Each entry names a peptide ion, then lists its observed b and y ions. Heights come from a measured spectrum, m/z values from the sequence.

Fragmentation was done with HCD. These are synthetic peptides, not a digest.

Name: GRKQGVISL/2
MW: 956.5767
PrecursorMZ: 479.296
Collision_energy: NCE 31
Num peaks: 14
132.102 250 y1
214.130 40 b2
219.134 929 y2
313.690 260 b6++
332.218 60 y3
342.225 60 b3
370.232 370 b7++
413.748 210 b8++
470.283 220 b4
527.305 160 b5
626.373 999 b6
739.457 679 b7
744.461 10 y7
826.489 110 b8

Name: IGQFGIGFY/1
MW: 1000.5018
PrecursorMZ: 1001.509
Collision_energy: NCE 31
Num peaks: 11
171.113 230 b2
182.081 160 y1
299.171 999 b3
329.150 310 y2
386.171 140 y3
446.240 270 b4
499.255 90 y4
503.261 819 b5
616.345 190 b6
673.367 110 b7
703.345 160 y6

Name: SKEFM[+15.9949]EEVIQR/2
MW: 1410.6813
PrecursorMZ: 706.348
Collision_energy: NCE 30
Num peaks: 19
175.119 338 y1
216.134 999 b2
303.178 242 y2
345.177 596 b3
416.262 354 y3
460.729 48 y7++
492.245 193 b4
515.330 306 y4
644.373 322 y5
662.832 306 y10++
768.323 48 b6
773.415 516 y6
897.366 129 b7
920.451 483 y7
996.434 129 b8
1067.519 854 y8
1109.518 64 b9
1196.562 886 y9
1237.577 48 b10

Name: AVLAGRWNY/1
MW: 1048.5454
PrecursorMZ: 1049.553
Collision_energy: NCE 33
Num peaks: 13
171.113 210 b2
284.197 500 b3
296.124 100 y2
355.234 210 b4
412.255 60 b5
482.203 150 y3
568.357 999 b6
638.305 110 y4
695.326 100 y5
754.436 150 b7
766.363 130 y6
868.479 480 b8
879.447 120 y7

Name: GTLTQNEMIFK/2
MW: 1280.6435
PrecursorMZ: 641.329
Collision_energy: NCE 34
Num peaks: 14
147.113 549 y1
159.076 190 b2
272.160 70 b3
294.181 879 y2
373.208 140 b4
407.265 350 y3
505.752 50 y8++
538.306 310 y4
667.348 210 y5
781.391 739 y6
875.393 40 b8
909.450 440 y7
1010.498 999 y8
1123.582 130 y9

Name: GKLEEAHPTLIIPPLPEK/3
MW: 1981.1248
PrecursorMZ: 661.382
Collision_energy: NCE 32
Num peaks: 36
147.113 80 y1
186.124 230 b2
276.155 40 y2
299.208 70 b3
340.703 130 y6++
373.208 490 y3
383.198 30 b7++
428.250 20 b4
482.248 120 b9++
486.292 20 y4
538.790 210 b10++
557.293 20 b5
583.345 100 y5
595.332 190 b11++
609.379 20 y11++
628.330 30 b6
651.874 80 b12++
677.908 20 y12++
680.398 999 y6
700.401 50 b13++
713.427 20 y13++
748.927 30 b14++
765.389 240 b7
777.948 30 y14++
793.482 160 y7
805.469 20 b15++
842.469 90 y15++
899.011 200 y16++
906.566 90 y8
1019.650 80 y9
1076.573 50 b10
1120.698 40 y10
1189.658 100 b11
1217.750 140 y11
1302.742 110 b12
1425.846 20 y13

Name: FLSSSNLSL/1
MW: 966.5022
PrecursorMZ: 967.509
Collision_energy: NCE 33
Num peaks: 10
132.102 30 y1
219.134 130 y2
261.160 999 b2
332.218 80 y3
348.192 539 b3
435.224 140 b4
522.256 120 b5
636.299 330 b6
749.383 340 b7
836.415 60 b8

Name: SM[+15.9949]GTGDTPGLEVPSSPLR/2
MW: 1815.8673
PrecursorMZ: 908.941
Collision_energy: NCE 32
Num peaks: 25
175.119 40 y1
235.075 130 b2
292.096 50 b3
385.256 80 y3
393.144 60 b4
450.165 20 b5
472.288 40 y4
559.320 30 y5
565.192 50 b6
576.325 60 y11++
626.848 20 y12++
656.373 869 y6
666.240 70 b7
755.441 250 y7
884.484 190 y8
997.568 50 y9
1054.589 110 y10
1062.441 20 b11
1151.642 999 y11
1161.509 20 b12
1252.690 170 y12
1367.717 60 y13
1424.738 110 y14
1525.786 20 y15
1582.807 80 y16